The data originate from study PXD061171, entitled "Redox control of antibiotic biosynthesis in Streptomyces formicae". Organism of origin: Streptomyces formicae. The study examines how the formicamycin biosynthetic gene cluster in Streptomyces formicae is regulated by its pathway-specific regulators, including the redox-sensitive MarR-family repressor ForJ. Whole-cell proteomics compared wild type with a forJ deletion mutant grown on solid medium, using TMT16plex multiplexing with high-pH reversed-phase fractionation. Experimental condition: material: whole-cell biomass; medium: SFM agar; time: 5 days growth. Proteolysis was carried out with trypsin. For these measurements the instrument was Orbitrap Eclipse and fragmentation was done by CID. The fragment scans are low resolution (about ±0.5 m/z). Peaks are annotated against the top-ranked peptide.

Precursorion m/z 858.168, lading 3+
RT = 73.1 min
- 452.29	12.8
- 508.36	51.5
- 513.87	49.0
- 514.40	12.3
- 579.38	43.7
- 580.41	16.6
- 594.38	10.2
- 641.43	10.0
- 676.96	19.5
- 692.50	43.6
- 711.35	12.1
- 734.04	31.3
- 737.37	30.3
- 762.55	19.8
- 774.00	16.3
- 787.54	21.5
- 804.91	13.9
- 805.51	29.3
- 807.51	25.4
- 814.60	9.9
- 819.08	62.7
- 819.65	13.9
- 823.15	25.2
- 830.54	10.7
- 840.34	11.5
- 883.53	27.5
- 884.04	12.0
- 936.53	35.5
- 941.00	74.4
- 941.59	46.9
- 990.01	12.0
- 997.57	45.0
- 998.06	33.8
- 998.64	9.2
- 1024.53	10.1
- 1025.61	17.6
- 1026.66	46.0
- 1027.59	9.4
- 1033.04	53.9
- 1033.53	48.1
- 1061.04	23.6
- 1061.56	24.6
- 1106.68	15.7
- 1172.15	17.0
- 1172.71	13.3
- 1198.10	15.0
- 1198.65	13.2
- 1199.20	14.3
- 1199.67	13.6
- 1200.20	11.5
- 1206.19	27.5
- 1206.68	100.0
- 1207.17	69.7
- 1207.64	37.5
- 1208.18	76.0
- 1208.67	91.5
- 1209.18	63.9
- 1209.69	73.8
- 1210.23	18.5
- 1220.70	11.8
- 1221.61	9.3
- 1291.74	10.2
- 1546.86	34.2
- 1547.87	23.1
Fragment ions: 508.36 = y(2), 579.38 = y(3), 692.50 = y(4), 807.51 = y(5), 936.53 = y(6), 1106.68 = y(8), 1220.70 = y(9), 1291.74 = y(10), 1546.86 = y(13), 774.00 = y(13)^2, 990.01 = y(14)^2, 1025.61 = y(15)^2, 1061.04 = y(16)^2, 452.29 = b(1), 594.38 = b(3), 1026.66 = b(4), 513.87 = b(4)^2, 641.43 = b(7)^2, 676.96 = b(8)^2, 734.04 = b(9)^2, 762.55 = b(10)^2, 819.08 = b(11)^2, 883.53 = b(12)^2, 941.00 = b(13)^2, 997.57 = b(14)^2, 1033.04 = b(15)^2, 580.41 = y(3) iso1, 1027.59 = b(4) iso1, 1221.61 = y(9) iso1, 1547.87 = y(13) iso1
Rank 1: (+304.21)-FAAK(+304.21)PGTANGIEDLAGK(+304.21)
Probability correct: 99%
Elemental formula: C97[13C]21H193N23[15N]6O33; Calculated monoisotopic mass: 2571.4842 Da; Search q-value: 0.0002; Residues whose order the peaks leave open: P5-T7, G16-K17